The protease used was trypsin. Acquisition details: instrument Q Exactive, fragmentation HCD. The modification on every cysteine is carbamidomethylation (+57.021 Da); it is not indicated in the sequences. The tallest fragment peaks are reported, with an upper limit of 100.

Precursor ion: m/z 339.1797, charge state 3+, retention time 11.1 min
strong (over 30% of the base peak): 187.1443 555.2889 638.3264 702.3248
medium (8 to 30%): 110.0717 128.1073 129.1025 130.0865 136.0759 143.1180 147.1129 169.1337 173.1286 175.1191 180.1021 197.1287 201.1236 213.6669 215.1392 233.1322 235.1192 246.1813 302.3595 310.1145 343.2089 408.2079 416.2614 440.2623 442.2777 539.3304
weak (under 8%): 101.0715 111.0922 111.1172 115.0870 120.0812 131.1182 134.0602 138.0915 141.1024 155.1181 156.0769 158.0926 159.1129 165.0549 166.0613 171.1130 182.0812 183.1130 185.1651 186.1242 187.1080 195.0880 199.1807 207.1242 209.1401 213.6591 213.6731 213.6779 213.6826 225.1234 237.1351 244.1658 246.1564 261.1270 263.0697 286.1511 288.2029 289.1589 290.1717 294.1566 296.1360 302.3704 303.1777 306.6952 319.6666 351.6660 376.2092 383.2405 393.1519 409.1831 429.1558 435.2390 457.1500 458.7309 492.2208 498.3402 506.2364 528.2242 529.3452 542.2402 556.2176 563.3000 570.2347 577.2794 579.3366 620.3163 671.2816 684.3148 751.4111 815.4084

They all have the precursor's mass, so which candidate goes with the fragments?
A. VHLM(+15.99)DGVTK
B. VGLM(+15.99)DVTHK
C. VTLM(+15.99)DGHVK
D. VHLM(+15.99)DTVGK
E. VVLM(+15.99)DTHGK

Option: C; peptide: VTLM(+15.99)DGHVK. The matched b and y ions number 3 for A, 2 for B, 11 for C, 3 for D and 2 for E.

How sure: 0.99
Fragment ions: y6 = 702.3248, y6-CH4SO = 638.3264, y5 = 555.2889, y1-H2O = 129.1025, a2 = 173.1286, y1 = 147.1129, b2 = 201.1236, y4 = 440.2623, Imm-H = 110.0717, y1-NH3 = 130.0865, DGH internal = 310.1145, y7²⁺ = 408.2079, y2 = 246.1813, DGHV internal = 409.1831, M(+15.99)DGH internal = 457.1500, y6²⁺ = 351.6660, y3 = 383.2405, y6-H2O = 684.3148, b2-H2O = 183.1130, y6-CH4SO²⁺ = 319.6666, y7-CH4SO²⁺ = 376.2092, GHV internal = 294.1566, y7 = 815.4084, y7-CH4SO = 751.4111, y8²⁺ = 458.7309